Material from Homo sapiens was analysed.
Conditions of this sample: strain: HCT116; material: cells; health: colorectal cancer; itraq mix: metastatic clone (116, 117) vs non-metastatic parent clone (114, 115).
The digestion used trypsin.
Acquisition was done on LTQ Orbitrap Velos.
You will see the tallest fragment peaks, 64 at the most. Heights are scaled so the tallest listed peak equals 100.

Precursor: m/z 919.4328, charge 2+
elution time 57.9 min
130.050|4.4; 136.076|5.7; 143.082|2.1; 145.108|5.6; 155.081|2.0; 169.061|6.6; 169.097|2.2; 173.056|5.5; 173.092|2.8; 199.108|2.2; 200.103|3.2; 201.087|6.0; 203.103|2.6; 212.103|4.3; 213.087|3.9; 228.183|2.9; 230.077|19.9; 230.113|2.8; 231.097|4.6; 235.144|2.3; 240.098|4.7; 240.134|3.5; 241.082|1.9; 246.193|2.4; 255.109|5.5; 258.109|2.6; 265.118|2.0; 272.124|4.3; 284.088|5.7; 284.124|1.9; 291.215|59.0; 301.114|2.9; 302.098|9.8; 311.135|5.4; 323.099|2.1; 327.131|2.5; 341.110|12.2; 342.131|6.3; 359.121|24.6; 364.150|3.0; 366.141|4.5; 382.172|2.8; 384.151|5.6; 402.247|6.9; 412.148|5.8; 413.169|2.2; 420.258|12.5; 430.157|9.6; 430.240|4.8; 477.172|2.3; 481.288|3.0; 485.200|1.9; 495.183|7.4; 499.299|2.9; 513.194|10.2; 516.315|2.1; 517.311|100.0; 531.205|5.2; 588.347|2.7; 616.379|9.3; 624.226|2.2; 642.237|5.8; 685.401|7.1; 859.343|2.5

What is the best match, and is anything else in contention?
1) (ac)-SGDGATEQAAEYVPEK(itraq4) (confident, 99%)

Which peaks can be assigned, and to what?
130.050 (b1), 136.076 (Y immonium), 143.082 (internal AA), 145.108 (tag ion), 155.081 (internal AT-H2O), 169.061 (b2-H2O), 173.056 (internal GD), 173.092 (internal AT), 200.103 (internal QA), 201.087 (internal AE), 203.103 (internal TE-CO), 212.103 (internal GAT-H2O), 213.087 (internal TE-H2O), 230.077 (internal GDG), 230.113 (internal GAT), 231.097 (internal TE), 240.098 (internal EQ-H2O), 258.109 (internal EQ), 272.124 (internal AAE), 284.088 (b3-H2O), 291.215 (y1), 301.114 (internal GDGA), 302.098 (b3), 341.110 (b4-H2O), 359.121 (b4), 364.150 (internal AEY), 402.247 (y2-H2O), 412.148 (b5-H2O), 420.258 (y2), 430.157 (b5), 499.299 (y3-H2O), 513.194 (b6-H2O), 517.311 (y3), 531.205 (b6), 616.379 (y4), 642.237 (b7-H2O), 859.343 (b9)

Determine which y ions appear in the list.
y1, y2, y3 and y4.